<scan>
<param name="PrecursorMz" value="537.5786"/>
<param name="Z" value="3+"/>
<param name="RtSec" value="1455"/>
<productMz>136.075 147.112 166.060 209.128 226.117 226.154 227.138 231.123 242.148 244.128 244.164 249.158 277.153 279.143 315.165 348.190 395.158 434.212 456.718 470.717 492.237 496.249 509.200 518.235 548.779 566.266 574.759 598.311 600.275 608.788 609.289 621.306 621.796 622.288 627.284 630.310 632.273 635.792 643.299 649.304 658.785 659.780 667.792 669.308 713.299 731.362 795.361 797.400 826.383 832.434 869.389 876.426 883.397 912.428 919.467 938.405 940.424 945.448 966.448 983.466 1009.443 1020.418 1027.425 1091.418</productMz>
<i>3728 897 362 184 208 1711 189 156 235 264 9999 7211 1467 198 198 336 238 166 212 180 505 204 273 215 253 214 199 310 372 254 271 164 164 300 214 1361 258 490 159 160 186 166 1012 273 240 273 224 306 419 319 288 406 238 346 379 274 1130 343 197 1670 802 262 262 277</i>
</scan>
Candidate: YIADKHNM(+15.99)LGGC(+47.98)PK
Chance of being right: 90%
Mods: oxidation on M8 and trioxidation on C12
Mass error: -5.5 ppm
Share of listed intensity explained: 67%
Bonds covered: 9 of 13
Peak annotations:
* 136.075 = immonium Y
* 147.112 = y1
* 226.154 = y2-H2O
* 227.138 = y2-NH3
* 244.128 = int DK
* 244.164 = y2
* 249.158 = a2
* 277.153 = b2
* 315.165 = int ADK
* 348.190 = b3
* 395.158 = y3
* 509.200 = y5
* 574.759 = y10²⁺
* 600.275 = b11-NH3²⁺
* 608.788 = b11²⁺
* 609.289 = b11²⁺ 13C
* 622.288 = y6
* 632.273 = y11²⁺
* 635.792 = y12-CH4SO²⁺
* 658.785 = y12-H2O²⁺
* 667.792 = y12²⁺
* 1020.418 = y9

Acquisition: Taxonomy: Mus musculus. Conditions of this sample: material: neutrophils; treatment: fMLP; bait GST-Rac1-G15A; extract: GST-Rac1-G15A pull-down, high-pH reversed-phase fractions. The proteins underwent trypsin digestion. Run on Orbitrap Fusion Lumos, fragmented with HCD.